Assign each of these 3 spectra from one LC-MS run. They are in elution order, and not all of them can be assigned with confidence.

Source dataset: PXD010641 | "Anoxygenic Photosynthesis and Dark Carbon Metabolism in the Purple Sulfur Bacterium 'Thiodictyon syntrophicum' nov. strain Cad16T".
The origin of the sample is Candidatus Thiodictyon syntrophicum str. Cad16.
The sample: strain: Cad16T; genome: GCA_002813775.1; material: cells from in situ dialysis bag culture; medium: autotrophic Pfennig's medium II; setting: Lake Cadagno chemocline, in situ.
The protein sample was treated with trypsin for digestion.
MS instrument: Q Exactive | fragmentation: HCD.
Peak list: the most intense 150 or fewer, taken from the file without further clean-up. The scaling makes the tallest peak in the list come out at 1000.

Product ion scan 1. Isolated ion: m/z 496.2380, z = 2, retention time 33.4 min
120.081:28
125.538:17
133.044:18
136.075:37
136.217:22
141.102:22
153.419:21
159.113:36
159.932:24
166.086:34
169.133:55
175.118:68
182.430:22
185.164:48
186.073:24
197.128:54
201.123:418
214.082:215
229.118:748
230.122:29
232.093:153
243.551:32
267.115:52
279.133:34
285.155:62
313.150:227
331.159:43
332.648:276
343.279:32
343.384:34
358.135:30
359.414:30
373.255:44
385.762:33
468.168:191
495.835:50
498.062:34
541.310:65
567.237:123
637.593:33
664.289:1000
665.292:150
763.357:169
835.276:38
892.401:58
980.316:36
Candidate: not identified

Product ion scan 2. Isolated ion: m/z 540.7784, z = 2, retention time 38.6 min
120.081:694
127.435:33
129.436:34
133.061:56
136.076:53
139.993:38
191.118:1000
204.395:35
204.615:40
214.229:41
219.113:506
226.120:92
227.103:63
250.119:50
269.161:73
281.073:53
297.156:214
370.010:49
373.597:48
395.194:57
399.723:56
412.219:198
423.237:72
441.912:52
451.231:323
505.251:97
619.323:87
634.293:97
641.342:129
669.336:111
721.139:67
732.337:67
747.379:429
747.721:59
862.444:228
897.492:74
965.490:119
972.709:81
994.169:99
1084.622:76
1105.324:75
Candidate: AFLEAHPAQP (leaning, 75%); alternatively none of these (doubtful, 25%)
Annotation: 120.081 immonium F | 191.118 a2 | 219.113 b2 | 226.120 y2-H2O | 227.103 y2-NH3 | 297.156 y3-H2O | 395.194 y4-NH3 | 412.219 y4 | 451.231 int. LEAH | 641.342 a6 | 669.336 b6 | 732.337 y7-NH3 | 862.444 y8 | 965.490 b9

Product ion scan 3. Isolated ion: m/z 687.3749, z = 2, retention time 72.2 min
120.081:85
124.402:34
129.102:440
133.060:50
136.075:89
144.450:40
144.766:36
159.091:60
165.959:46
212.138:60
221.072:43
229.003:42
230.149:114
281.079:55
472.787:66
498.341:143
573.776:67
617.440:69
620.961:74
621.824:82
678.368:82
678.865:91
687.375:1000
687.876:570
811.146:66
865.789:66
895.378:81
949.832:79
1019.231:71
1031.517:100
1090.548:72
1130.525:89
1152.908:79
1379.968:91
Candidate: no confident match